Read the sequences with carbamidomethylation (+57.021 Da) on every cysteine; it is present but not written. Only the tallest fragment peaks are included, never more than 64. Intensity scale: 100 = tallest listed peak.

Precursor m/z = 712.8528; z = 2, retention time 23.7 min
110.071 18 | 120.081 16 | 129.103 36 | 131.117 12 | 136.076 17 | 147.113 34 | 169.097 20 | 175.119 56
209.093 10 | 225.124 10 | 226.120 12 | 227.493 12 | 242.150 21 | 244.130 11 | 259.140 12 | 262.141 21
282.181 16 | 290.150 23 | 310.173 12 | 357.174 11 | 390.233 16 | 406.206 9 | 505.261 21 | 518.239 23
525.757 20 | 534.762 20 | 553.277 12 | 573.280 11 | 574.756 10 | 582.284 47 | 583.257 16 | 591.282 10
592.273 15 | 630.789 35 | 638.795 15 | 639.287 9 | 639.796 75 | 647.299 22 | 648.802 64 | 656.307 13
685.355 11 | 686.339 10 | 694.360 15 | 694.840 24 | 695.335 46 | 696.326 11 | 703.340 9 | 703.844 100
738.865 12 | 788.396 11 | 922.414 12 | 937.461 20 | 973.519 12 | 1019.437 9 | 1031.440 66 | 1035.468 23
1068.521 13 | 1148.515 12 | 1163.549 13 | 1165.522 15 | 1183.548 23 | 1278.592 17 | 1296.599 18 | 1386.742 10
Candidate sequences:
1. IQDAEIVLDKDK plus a calcium ion in place of two protons (+37.947 Da), site not determined [0.90]
Neutral mass: 1423.691 Da
Assigned peaks: [(147.11, "y1"), (262.14, "y2"), (390.23, "y3"), (505.26, "y4"), (1068.52, "y9"), (534.76, "y9++"), (1183.55, "y10"), (592.27, "y10++"), (656.31, "y11++"), (242.15, "b2"), (357.17, "b3"), (1035.47, "b9"), (1163.55, "b10"), (582.28, "b10++"), (1278.59, "b11"), (639.80, "b11++"), (129.10, "y1-H2O"), (244.13, "y2-H2O"), (525.76, "y9-H2O++"), (1165.52, "y10-H2O"), (647.30, "y11-H2O++"), (225.12, "b2-NH3"), (573.28, "b10-H2O++"), (630.79, "b11-H2O++"), (703.84, "parent-H2O++")]

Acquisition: Sample organism: Bos taurus. Experimental condition: strain: Holstein; material: rumen epithelium. The enzyme used for digestion was trypsin. Fragment spectra were generated by HCD and measured on Q Exactive HF.